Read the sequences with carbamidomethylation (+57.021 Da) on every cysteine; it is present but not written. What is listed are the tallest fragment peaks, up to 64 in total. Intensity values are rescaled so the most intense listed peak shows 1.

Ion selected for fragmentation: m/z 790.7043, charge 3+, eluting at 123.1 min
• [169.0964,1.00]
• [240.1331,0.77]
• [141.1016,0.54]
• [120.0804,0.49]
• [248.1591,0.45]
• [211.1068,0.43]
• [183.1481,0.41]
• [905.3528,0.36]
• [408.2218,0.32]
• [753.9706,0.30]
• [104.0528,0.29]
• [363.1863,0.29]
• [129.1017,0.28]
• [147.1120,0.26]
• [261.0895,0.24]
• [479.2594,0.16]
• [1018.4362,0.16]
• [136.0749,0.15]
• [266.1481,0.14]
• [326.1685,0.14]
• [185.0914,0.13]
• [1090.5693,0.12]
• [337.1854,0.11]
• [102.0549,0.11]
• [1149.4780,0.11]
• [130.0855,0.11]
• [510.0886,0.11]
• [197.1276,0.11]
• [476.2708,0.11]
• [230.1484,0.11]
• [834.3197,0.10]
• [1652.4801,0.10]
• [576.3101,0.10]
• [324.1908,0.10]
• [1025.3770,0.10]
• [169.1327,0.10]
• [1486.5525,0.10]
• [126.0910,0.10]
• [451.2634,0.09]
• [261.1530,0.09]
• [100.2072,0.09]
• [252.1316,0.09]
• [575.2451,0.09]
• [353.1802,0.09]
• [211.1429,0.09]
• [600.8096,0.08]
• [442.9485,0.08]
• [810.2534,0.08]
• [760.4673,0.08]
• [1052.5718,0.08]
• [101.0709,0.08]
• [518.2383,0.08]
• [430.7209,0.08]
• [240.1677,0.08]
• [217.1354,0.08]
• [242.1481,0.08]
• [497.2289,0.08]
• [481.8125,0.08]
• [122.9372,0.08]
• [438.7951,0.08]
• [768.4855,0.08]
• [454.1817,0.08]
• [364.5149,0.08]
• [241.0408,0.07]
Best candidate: MREECQALMMELQMLLDTK (0.99)
Mods: only the fixed ones
Molecular formula: C97H168N26O32S5
Calculated mass: 2369.0922 Da
Share of listed intensity explained: 27%
Cleavages seen: 9 of 18
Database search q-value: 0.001
Interpreted peaks:
101.0709: imm Q
102.0549: imm E
104.0528: imm M
129.1017: y1-H2O
130.0855: y1-NH3
147.1120: y1
230.1484: y2-H2O
248.1591: y2
363.1863: y3
476.2708: y4
575.2451: b9++
834.3197: b6
905.3528: b7
1018.4362: b8
1090.5693: y9
1149.4780: b9

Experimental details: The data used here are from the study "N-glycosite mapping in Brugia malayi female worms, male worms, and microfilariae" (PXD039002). Derived from Brugia malayi. The study maps N-linked glycosylation sites across the proteome of the filarial parasite Brugia malayi at three host stages: adult female worms, adult male worms and microfilariae. Tryptic peptides were deglycosylated with PNGase F in 18O water, either without enrichment (total) or after Fbs1-GYR enrichment of N-glycopeptides. Each stage sample was a pooled lysate analysed in technical triplicate. Recorded for this sample: material: whole worms; time: adult female; treatment: PNGase F deglycosylation in 18O water; extract: total tryptic peptides (no enrichment). Protease for the digest: trypsin. Spectra were acquired by HCD fragmentation; the instrument was Q Exactive.